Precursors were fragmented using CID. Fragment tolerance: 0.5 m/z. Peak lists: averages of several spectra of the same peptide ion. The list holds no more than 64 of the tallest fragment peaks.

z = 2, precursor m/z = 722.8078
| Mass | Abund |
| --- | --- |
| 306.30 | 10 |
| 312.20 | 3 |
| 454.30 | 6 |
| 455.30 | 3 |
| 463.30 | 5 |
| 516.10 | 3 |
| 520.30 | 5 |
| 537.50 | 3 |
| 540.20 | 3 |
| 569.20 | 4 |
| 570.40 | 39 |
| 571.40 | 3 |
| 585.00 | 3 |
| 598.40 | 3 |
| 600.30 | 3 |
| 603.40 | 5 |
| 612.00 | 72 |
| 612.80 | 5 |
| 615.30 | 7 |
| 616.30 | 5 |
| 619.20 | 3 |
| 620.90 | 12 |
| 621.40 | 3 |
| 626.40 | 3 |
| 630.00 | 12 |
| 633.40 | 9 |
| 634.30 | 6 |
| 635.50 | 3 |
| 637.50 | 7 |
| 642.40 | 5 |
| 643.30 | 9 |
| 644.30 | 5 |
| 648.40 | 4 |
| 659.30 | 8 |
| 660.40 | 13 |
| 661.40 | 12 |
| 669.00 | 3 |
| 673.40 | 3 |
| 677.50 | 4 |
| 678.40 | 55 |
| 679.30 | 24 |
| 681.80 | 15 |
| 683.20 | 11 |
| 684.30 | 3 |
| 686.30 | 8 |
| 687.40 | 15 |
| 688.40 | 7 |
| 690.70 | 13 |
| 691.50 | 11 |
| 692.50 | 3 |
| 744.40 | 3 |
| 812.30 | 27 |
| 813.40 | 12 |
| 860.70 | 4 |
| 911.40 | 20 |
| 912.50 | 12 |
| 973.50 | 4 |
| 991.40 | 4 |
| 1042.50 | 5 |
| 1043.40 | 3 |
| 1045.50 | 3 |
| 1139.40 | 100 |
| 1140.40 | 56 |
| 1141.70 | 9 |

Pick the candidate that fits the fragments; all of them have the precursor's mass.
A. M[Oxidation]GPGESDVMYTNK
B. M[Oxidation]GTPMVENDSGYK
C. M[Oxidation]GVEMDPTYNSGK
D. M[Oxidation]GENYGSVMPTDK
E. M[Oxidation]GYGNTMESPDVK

B

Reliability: 99%
Fragment ions:
b3: 306.30
y4: 454.30
b5-H2O: 516.10
y5: 569.20
y10²⁺: 570.40
y11-H2O²⁺: 612.00
b6-H2O: 615.30
y11²⁺: 620.90
b6: 633.40
y6: 683.20
y6 13C: 684.30
b7-H2O: 744.40
y7: 812.30
y7 13C: 813.40
y8: 911.40
y8 13C: 912.50
b9-H2O: 973.50
b9: 991.40
y9: 1042.50
y9 13C: 1043.40
y10: 1139.40
y10 13C: 1140.40